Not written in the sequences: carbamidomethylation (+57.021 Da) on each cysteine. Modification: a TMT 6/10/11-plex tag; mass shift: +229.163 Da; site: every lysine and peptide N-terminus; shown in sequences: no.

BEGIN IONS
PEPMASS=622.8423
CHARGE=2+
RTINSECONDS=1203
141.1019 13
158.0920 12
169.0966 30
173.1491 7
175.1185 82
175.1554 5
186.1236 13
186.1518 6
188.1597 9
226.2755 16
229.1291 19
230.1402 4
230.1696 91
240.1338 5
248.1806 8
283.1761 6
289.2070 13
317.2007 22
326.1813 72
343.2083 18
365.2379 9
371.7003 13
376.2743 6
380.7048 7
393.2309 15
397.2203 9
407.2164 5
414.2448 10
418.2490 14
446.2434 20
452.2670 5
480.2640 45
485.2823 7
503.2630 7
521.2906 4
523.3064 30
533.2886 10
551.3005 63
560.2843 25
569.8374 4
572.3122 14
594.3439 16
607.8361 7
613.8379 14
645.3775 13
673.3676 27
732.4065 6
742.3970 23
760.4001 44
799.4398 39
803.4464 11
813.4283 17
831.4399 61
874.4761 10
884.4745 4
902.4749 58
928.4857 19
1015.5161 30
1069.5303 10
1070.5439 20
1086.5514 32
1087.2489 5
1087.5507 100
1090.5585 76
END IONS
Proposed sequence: SEGGLSAAPAR, confident
Modified residues: only the fixed ones | Intensity explained: 59% | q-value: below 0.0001 | Neutral mass: 1243.670 Da | Stretches of unproven order: P9-A10
Explained peaks:
230.1696  cleaved tag
175.1185  y1
326.1813  y3-NH3
831.4399  b7
902.4749  b8
760.4001  b6
799.4398  y9
169.0966  internal AP
673.3676  b5
560.2843  b4
742.3970  b6-H2O
317.2007  b1
446.2434  b2
229.1291  y2-NH3
928.4857  y10
343.2083  y3
813.4283  b7-H2O
613.8379  parent-H2O++
572.3122  y6
418.2490  a2
289.2070  a1
141.1019  internal AP-CO
645.3775  a5
158.0920  y1-NH3
803.4464  a7
874.4761  a8
414.2448  y4
397.2203  y4-NH3
485.2823  y5
503.2630  b3
732.4065  a6
240.1338  internal AAP
884.4745  b8-H2O

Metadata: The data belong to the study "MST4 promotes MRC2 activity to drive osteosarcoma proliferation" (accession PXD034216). This one is from Homo sapiens. The sample: strain: SaOS-2; material: osteosarcoma cells; tmt mix: MST4 overexpression and empty vector control, three replicates each. The digesting enzyme was trypsin. Mass spectrometer: Orbitrap Fusion. Fragmentation method: HCD.